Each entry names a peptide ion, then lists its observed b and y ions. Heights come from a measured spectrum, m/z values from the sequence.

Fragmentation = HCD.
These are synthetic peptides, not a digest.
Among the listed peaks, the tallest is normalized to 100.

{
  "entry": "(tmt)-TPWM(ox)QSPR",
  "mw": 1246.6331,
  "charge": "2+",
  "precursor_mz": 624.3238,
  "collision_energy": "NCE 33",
  "ions": [[175.119, 7, "y1"], [272.172, 13, "y2"], [331.218, 100, "b1"], [359.204, 5, "y3"], [459.219, 8, "y7^2"], [487.262, 5, "y4"], [614.350, 11, "b3"], [634.298, 3, "y5"], [761.385, 6, "b4"], [820.377, 1, "y6"], [889.444, 4, "b5"], [917.430, 27, "y7"], [976.476, 7, "b6"]]
}

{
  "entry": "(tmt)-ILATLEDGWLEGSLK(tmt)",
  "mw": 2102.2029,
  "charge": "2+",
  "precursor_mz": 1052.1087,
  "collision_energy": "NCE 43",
  "ions": [[343.254, 100, "b1"], [376.276, 42, "y1"], [456.338, 69, "b2"], [489.360, 15, "y2"], [527.375, 50, "b3"], [576.392, 9, "y3"], [628.423, 33, "b4"], [633.413, 24, "y4"], [741.507, 8, "b5"], [762.456, 11, "y5"], [870.550, 7, "b6"], [875.540, 7, "y6"], [985.577, 11, "b7"], [1042.598, 9, "b8"], [1061.619, 1, "y7"], [1118.641, 5, "y8"], [1228.677, 2, "b9"], [1233.668, 1, "y9"]]
}

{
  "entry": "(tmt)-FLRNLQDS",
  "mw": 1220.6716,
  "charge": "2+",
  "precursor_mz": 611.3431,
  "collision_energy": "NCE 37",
  "ions": [[106.050, 4, "y1"], [221.077, 6, "y2"], [349.135, 3, "y3"], [377.239, 15, "b1"], [380.737, 14, "b4^2"], [437.279, 7, "b5^2"], [490.323, 14, "b2"], [501.308, 23, "b6^2"], [558.822, 100, "b7^2"], [646.424, 3, "b3"], [732.363, 2, "y6"], [760.467, 2, "b4"], [873.551, 3, "b5"], [1001.609, 2, "b6"]]
}

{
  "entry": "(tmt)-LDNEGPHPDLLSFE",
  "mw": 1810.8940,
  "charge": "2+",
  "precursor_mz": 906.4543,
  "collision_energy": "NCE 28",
  "ions": [[295.129, 2, "y2"], [343.254, 3, "b1"], [382.161, 1, "y3"], [458.281, 12, "b2"], [495.245, 1, "y4"], [496.754, 18, "b7^2"], [545.280, 2, "b8^2"], [572.324, 2, "b3"], [602.793, 56, "b9^2"], [608.329, 2, "y5"], [659.335, 73, "b10^2"], [701.367, 13, "b4"], [715.878, 100, "b11^2"], [758.388, 6, "b5"], [759.393, 45, "b12^2"], [820.409, 24, "y7"], [832.928, 23, "b13^2"], [855.441, 2, "b6"], [957.468, 2, "y8"], [992.500, 44, "b7"], [1054.520, 1, "y9"], [1111.542, 5, "y10"], [1204.580, 3, "b9"], [1317.664, 1, "b10"], [1354.627, 5, "y12"], [1469.654, 2, "y13"]]
}

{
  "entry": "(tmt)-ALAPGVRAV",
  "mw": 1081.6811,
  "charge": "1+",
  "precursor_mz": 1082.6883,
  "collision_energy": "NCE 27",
  "ions": [[301.207, 44, "b1"], [345.224, 10, "y3"], [414.291, 63, "b2"], [485.328, 100, "b3"], [598.367, 62, "y6"], [669.404, 23, "y7"], [738.471, 15, "b6"], [782.488, 11, "y8"], [894.572, 65, "b7"], [965.609, 40, "b8"]]
}

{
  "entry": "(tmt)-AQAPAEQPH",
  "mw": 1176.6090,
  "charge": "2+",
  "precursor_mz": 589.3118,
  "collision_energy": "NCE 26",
  "ions": [[156.077, 5, "y1"], [253.130, 54, "y2"], [381.188, 3, "y3"], [429.266, 3, "b2"], [500.303, 14, "b3"], [668.393, 9, "b5"], [678.321, 3, "y6"], [797.435, 22, "b6"], [925.494, 100, "b7"]]
}

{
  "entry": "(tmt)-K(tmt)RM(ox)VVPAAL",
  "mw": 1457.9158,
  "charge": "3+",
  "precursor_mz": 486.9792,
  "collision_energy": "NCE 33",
  "ions": [[132.102, 88, "y1"], [203.139, 53, "y2"], [274.176, 1, "y3"], [371.229, 14, "y4"], [445.786, 2, "b3^2"], [495.320, 7, "b4^2"], [544.854, 41, "b5^2"], [593.381, 8, "b6^2"], [628.899, 100, "b7^2"], [664.418, 58, "b8^2"]]
}

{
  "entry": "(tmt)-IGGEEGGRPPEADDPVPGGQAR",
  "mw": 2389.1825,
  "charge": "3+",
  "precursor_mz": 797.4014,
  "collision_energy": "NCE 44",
  "ions": [[175.119, 24, "y1"], [246.156, 4, "y2"], [343.254, 13, "b1"], [374.215, 2, "y3"], [400.276, 6, "b2"], [431.236, 3, "y4"], [457.297, 7, "b3"], [488.258, 4, "y5"], [493.267, 4, "b8^2"], [585.310, 31, "y6"], [586.340, 18, "b4"], [654.841, 3, "b11^2"], [684.379, 3, "y7"], [703.339, 1, "y14^2"], [715.382, 9, "b5"], [747.873, 7, "b13^2"], [772.404, 5, "b6"], [781.432, 100, "y8"], [805.386, 15, "b14^2"], [829.425, 8, "b7"], [853.913, 2, "b15^2"], [896.458, 6, "y9"], [985.526, 2, "b8"], [1011.485, 1, "y10"], [1082.522, 2, "y11"], [1211.565, 2, "y12"], [1308.618, 3, "y13"], [1405.671, 3, "y14"]]
}

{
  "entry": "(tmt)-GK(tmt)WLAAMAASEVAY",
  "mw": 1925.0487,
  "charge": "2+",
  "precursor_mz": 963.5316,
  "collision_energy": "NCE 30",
  "ions": [[182.081, 4, "y1"], [253.118, 5, "y2"], [352.187, 1, "y3"], [608.867, 28, "b7^2"], [644.386, 46, "b8^2"], [679.905, 52, "b9^2"], [723.421, 41, "b10^2"], [787.942, 100, "b11^2"], [830.529, 2, "b3"], [837.476, 44, "b12^2"], [872.995, 19, "b13^2"], [943.613, 3, "b4"], [1014.650, 3, "b5"], [1085.687, 3, "b6"], [1216.728, 3, "b7"], [1287.765, 2, "b8"], [1358.802, 2, "b9"]]
}

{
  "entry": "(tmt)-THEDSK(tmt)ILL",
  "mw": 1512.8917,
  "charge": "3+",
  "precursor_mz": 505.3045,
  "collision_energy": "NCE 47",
  "ions": [[132.102, 6, "y1"], [234.642, 42, "b2^2"], [245.186, 4, "y2"], [299.163, 35, "b3^2"], [331.218, 48, "b1"], [356.677, 100, "b4^2"], [400.193, 23, "b5^2"], [468.277, 74, "b2"], [578.822, 14, "b6^2"], [597.319, 8, "b3"], [712.346, 16, "b4"], [799.378, 4, "b5"]]
}

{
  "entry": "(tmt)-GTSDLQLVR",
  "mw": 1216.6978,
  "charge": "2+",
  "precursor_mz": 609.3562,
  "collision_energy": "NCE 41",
  "ions": [[175.119, 49, "y1"], [274.187, 7, "y2"], [287.192, 5, "b1"], [387.271, 5, "y3"], [388.239, 5, "b2"], [475.271, 5, "b3"], [515.330, 4, "y4"], [590.298, 100, "b4"], [628.414, 52, "y5"], [703.382, 33, "b5"], [743.441, 2, "y6"], [830.473, 5, "y7"], [831.441, 46, "b6"], [931.521, 3, "y8"], [944.525, 8, "b7"]]
}

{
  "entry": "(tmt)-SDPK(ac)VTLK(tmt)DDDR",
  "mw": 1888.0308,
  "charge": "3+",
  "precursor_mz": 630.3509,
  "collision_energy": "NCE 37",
  "ions": [[175.119, 44, "y1"], [290.146, 78, "y2"], [317.202, 8, "b1"], [350.197, 2, "b4^2"], [405.173, 19, "y3"], [432.229, 100, "b2"], [450.255, 2, "b6^2"], [495.775, 1, "y6^2"], [520.200, 2, "y4"], [546.298, 23, "y7^2"], [595.833, 3, "y8^2"], [680.885, 2, "y9^2"], [685.426, 4, "b8^2"], [699.387, 13, "b4"], [729.412, 72, "y10^2"], [742.940, 12, "b9^2"], [786.925, 3, "y11^2"], [798.456, 6, "b5"], [800.453, 34, "b10^2"], [857.967, 16, "b11^2"], [877.458, 2, "y5"], [899.504, 3, "b6"], [990.542, 2, "y6"], [1012.588, 1, "b7"], [1091.589, 4, "y7"], [1190.658, 3, "y8"]]
}